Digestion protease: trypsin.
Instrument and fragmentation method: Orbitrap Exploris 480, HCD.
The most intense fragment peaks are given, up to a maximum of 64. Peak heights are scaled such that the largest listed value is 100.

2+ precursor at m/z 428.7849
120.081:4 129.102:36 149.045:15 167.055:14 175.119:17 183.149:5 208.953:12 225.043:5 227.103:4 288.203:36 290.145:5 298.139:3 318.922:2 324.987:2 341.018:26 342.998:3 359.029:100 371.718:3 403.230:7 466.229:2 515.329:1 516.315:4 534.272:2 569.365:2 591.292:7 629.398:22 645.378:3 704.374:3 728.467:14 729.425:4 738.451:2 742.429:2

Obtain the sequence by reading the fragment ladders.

The 2+ precursor ion, m/z 428.7849, has neutral mass 855.555 Da.

From the C-terminus, the y series, with water plus one proton (19.018) as its origin:
y1 175.119: +156.101 = R
y2 288.203: +113.084 = L/I
y3 403.230: +115.027 = D
y4 516.315: +113.085 = L/I
y5 629.398: +113.083 = L/I
y6 728.467: +99.069 = V
Subtracting the last y ion from MH+: 128.10 = K

Record: peptide KVLIDIR, matched; mass 855.554 Da, calculated. The mass differences alone cannot distinguish L from I.

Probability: 0.99
Ions assigned:
y1: 175.119
y2: 288.203
y3: 403.230
y4: 516.315
b5: 569.365
y5: 629.398
y6: 728.467